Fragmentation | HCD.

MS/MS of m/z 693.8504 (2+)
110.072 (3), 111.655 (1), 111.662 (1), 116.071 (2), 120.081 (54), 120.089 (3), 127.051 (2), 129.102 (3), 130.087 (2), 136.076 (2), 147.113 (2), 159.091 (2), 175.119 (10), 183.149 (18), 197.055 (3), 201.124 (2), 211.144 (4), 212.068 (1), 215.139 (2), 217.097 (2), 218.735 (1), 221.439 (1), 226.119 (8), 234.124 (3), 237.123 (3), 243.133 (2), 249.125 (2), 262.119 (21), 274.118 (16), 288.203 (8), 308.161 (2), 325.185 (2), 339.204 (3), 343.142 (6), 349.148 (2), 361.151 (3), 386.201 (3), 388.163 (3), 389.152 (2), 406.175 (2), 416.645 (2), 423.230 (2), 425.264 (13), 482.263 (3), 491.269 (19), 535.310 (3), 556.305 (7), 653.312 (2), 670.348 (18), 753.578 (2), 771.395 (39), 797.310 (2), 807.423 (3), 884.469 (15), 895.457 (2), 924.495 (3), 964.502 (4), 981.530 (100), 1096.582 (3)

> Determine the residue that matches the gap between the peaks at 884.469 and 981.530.
For a gap of 97.061, the match is proline (P), with residue mass 97.053.

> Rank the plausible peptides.
GSFNPITNMHLR (firm)

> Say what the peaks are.
110.072,imm(H)
120.081,imm(F)
127.051,b2-H2O+
175.119,y1+
183.149,internal-PI-CO
211.144,internal-PI
215.139,internal-IT
234.124,internal-FN-CO
262.119,internal-FN
274.118,b3-H2O+
288.203,y2+
325.185,internal-NPI
349.148,internal-SFN
386.201,y6++
388.163,b4-H2O+
389.152,b4-NH3+
406.175,b4+
425.264,y3+
482.263,y8-H2O++
491.269,y8++
556.305,y4+
653.312,y5-NH3+
670.348,y5+
771.395,y6+
884.469,y7+
964.502,y8-NH3+
981.530,y8+